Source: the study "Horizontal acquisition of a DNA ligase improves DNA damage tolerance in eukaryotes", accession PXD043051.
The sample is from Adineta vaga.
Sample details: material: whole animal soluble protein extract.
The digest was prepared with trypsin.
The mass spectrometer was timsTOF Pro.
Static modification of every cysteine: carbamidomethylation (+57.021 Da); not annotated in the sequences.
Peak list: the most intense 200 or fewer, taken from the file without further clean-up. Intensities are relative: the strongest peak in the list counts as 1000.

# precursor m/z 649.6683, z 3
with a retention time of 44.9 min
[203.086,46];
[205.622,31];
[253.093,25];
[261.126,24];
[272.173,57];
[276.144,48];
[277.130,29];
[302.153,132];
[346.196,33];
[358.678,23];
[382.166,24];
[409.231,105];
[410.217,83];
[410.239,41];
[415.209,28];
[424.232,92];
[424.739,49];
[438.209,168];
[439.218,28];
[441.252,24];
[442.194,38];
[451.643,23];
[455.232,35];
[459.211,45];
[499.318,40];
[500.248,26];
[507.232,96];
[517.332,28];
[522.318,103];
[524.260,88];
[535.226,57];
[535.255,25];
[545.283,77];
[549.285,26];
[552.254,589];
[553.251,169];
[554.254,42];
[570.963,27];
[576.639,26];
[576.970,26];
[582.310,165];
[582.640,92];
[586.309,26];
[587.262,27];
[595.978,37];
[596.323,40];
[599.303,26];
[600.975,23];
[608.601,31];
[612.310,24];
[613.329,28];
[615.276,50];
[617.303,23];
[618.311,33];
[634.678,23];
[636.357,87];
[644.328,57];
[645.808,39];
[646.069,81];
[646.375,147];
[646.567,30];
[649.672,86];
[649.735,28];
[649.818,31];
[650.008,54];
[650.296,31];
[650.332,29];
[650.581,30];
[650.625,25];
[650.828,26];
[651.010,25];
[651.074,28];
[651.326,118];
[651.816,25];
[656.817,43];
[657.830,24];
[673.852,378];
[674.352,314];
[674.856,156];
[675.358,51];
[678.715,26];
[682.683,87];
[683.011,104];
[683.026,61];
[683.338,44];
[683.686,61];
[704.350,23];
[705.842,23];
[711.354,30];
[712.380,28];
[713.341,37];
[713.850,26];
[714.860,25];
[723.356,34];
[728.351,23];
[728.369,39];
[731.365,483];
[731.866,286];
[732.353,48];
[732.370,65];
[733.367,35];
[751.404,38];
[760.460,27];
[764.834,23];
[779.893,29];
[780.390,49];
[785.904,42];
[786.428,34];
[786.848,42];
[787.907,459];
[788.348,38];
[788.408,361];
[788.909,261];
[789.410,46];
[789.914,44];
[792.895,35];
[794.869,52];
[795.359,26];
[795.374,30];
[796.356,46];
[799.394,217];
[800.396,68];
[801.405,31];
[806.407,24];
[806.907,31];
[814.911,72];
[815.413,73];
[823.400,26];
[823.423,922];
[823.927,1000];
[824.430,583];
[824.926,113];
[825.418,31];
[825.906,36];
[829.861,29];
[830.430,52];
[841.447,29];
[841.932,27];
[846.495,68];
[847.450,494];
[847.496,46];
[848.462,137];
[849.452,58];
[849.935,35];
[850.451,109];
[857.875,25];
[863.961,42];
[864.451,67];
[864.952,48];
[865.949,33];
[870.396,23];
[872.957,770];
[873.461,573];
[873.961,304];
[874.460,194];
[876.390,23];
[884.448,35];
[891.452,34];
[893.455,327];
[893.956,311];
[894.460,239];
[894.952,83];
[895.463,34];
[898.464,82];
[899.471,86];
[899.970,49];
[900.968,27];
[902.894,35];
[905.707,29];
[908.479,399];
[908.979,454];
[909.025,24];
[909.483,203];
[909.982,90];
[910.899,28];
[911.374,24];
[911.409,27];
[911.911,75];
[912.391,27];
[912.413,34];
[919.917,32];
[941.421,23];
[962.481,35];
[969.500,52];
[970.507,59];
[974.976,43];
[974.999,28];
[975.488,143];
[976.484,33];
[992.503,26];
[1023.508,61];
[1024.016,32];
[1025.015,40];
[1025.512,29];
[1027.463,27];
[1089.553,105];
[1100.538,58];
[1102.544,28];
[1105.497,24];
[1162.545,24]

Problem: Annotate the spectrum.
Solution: 272.173 (y2+) | 409.231 (y3+) | 522.318 (y4+) | 636.357 (y5+) | 847.450 (y7+) | 424.232 (y7++) | 962.481 (y8+) | 617.303 (y10++) | 673.852 (y11++) | 731.365 (y12++) | 787.907 (y13++) | 823.423 (y14++) | 549.285 (y14+++) | 872.957 (y15++) | 582.310 (y15+++) | 908.479 (y16++) | 203.086 (b2+) | 302.153 (b3+) | 1100.538 (b10+) | 599.303 (b11++) | 713.341 (b13++) | 830.430 (y7-NH3+) | 814.911 (y14-NH3++) | 863.961 (y15-H2O++) | 864.451 (y15-NH3++) | 899.471 (y16-H2O++) | 704.350 (b13-H2O++) | 649.672 (p+++) | 500.248 (internal-DLRD) | 582.640 (y15+++ isotope) | 650.008 (p+++ isotope) | 674.352 (y11++ isotope) | 674.856 (y11++ 2nd isotope) | 675.358 (y11++ 3rd isotope) | 731.866 (y12++ isotope) | 732.370 (y12++ 2nd isotope) | 788.408 (y13++ isotope) | 788.909 (y13++ 2nd isotope) | 789.410 (y13++ 3rd isotope) | 815.413 (y14-NH3++ isotope) | 823.927 (y14++ isotope) | 824.430 (y14++ 2nd isotope) | 824.926 (y14++ 3rd isotope) | 864.952 (y15-NH3++ isotope) | 873.461 (y15++ isotope) | 873.961 (y15++ 2nd isotope) | 874.460 (y15++ 3rd isotope) | 899.970 (y16-H2O++ isotope) | 908.979 (y16++ isotope) | 909.483 (y16++ 2nd isotope) | 909.982 (y16++ 3rd isotope)

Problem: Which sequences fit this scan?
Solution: MAVALDLRDDPNNIHPR
How sure: near certain, 99%
Other possibilities: nothing close